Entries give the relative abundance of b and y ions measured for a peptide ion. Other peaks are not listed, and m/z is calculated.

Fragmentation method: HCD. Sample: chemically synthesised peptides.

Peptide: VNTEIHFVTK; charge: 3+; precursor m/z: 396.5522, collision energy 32
147.1128,7300 "y1"
214.1186,2400 "b2"
248.1605,10000 "y2"
315.1663,200 "b3"
316.1818,3301 "y5++"
347.2289,3701 "y3"
372.7238,2800 "y6++"
437.2451,600 "y7++"
444.2089,100 "b4"
470.7480,1300 "b8++"
487.7689,2600 "y8++"
494.2973,8599 "y4"
544.7904,500 "y9++"
631.3562,9199 "y5"
694.3519,100 "b6"
744.4403,4900 "y6"
841.4203,400 "b7"
873.4828,2700 "y7"
974.5306,500 "y8"

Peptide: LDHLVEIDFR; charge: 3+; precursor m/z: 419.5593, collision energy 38
175.1190,1801 "y1"
229.1183,200 "b2"
322.1874,10000 "y2"
366.1772,5898 "b3"
437.2143,2100 "y3"
479.2613,1600 "b4"
550.2984,600 "y4"
578.3297,600 "b5"
679.3409,400 "y5"
707.3723,200 "b6"
778.4094,200 "y6"
891.4935,200 "y7"

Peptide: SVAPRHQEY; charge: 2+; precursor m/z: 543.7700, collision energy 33
182.0812,1600 "y1"
187.1077,8398 "b2"
258.1448,1300 "b3"
388.7117,2000 "b7++"
415.2012,3401 "y6++"
439.1823,200 "y3"
450.7198,5698 "y7++"
453.2330,3000 "b8++"
500.2540,600 "y8++"
511.2987,1000 "b5"
576.2413,800 "y4"
648.3576,3501 "b6"
732.3423,800 "y5"
776.4162,1300 "b7"
829.3951,10000 "y6"
900.4323,9302 "y7"
905.4588,500 "b8"